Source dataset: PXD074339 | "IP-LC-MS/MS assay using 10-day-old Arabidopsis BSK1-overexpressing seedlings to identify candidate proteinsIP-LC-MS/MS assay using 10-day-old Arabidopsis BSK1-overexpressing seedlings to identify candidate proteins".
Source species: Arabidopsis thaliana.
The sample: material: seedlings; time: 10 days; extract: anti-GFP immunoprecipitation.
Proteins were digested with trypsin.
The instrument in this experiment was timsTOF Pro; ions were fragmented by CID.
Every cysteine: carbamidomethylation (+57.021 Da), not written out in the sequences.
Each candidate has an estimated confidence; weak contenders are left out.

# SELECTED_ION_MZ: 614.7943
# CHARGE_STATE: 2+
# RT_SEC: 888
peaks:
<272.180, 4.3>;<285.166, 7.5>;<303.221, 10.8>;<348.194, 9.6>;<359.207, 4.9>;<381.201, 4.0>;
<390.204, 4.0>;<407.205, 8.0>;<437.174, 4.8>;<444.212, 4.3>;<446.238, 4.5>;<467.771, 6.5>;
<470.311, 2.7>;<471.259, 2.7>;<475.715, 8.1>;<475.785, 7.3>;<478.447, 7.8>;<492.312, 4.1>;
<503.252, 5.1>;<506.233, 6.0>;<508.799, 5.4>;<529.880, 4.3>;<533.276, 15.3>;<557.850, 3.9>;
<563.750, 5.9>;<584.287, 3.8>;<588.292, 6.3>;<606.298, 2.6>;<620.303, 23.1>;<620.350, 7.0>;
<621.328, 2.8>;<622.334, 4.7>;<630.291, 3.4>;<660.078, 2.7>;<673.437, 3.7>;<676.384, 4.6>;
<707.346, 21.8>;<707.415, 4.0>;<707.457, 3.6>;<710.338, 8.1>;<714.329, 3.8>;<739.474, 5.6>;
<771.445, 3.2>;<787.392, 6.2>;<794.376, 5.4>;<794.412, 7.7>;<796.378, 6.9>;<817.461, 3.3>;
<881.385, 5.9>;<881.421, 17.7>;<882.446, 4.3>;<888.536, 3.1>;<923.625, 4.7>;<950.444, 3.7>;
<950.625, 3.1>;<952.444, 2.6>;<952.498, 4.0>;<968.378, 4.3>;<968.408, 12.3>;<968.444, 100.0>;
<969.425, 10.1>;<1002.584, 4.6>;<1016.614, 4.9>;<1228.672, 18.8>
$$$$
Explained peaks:
y3+: 359.207
y4+: 446.238
y5+: 533.276
y6+: 620.303
y7+: 707.346
y8+: 794.376
y9+: 881.385
y10+: 968.444
b3+: 348.194
y10-H2O+: 950.444
y10-H2O++: 475.715
prec-NH3++: 606.298
Match: FLSSSSSSSSPR
Reliability: very strong
Next best: n/a
Calculated mass: 1227.5731 Da; Mass error: +0.7 ppm; Matched intensity: 41%; Bonds covered: 8 of 11; From protein: Cytosolic sulfotransferase 9 (STO9, Q9FX55); Location: 136-147; Taxon: Arabidopsis thaliana; Precursor neutral mass: 1227.574 Da